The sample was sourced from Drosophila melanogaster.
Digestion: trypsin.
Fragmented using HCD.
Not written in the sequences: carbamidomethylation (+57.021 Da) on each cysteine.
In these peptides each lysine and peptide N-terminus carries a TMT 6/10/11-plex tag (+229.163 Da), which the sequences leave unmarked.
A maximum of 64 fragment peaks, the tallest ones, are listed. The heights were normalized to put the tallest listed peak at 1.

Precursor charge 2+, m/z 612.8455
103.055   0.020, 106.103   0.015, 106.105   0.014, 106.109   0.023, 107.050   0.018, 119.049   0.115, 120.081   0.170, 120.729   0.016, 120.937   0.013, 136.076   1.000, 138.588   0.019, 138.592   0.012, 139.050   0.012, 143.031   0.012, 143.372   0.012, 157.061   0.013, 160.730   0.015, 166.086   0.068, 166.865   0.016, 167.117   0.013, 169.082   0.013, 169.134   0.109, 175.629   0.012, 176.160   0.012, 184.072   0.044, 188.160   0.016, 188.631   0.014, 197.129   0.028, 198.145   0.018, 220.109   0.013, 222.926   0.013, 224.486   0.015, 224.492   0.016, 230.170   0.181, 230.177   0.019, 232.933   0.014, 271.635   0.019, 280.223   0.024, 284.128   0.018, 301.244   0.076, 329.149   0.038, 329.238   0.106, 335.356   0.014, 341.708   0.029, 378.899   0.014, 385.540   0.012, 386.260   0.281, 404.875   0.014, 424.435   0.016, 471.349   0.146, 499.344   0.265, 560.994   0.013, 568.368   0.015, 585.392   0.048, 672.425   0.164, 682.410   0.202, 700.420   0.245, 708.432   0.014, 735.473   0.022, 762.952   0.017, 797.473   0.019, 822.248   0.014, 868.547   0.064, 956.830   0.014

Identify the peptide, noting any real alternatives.
VGINSPVYF (near certain, 99%)

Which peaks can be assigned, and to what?
166.086 = y(1) | 329.149 = y(2) | 329.238 = b(1) | 386.260 = b(2) | 499.344 = b(3) | 700.420 = b(5) | 797.473 = b(6) | 682.410 = b(5)-H2O | 301.244 = a(1) | 471.349 = a(3) | 672.425 = a(5) | 169.134 = int PV-CO | 197.129 = int PV | 120.081 = F immonium | 136.076 = Y immonium | 230.170 = cleaved tag